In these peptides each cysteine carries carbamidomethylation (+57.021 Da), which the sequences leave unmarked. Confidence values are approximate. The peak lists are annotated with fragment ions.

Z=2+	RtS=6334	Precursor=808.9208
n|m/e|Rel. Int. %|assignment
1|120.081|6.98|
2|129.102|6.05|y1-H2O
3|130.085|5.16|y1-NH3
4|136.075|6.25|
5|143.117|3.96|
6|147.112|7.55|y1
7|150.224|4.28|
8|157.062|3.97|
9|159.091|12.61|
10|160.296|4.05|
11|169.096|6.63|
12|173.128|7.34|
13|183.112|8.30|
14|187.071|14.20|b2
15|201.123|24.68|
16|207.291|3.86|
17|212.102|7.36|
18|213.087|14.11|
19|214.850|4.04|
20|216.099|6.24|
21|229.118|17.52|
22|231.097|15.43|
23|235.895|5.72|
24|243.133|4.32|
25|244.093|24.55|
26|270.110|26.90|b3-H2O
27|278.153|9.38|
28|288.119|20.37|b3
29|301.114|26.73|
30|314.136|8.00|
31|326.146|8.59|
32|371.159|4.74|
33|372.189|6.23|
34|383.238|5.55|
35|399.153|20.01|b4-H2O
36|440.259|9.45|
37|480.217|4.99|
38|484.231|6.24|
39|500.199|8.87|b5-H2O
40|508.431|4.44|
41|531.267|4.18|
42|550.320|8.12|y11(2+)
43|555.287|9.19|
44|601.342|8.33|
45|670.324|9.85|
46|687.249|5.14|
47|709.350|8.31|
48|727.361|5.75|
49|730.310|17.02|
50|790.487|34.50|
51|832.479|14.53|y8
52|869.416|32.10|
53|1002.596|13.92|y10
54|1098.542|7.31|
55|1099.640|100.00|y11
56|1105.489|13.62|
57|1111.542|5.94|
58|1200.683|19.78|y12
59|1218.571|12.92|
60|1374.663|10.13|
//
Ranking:
1) DATETPAVTEAASILK, good
Elemental formula: C69H117N17O27
Theoretical neutral mass: 1615.8305 Da
Error: -2.1 ppm
Protein's organism: Rattus norvegicus
Measured neutral mass: 1615.827 Da
Order not fixed by the main ion series: D1-A2, A7-V8, T9-L15
Probable second peptide in the scan: NEGVIEFVSYSDMK, 2+, precursor 809.37. Ions: 244.09 b2; 278.15 y2; 301.11 b3; 730.31 y6; 1105.49 y9; 1218.57 y10; 1374.66 y12

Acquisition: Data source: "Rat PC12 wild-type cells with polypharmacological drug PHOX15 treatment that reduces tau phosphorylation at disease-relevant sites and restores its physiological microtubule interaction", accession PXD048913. Sampled organism(s): Rattus norvegicus. For digestion, trypsin was used. Instrument | Q Exactive.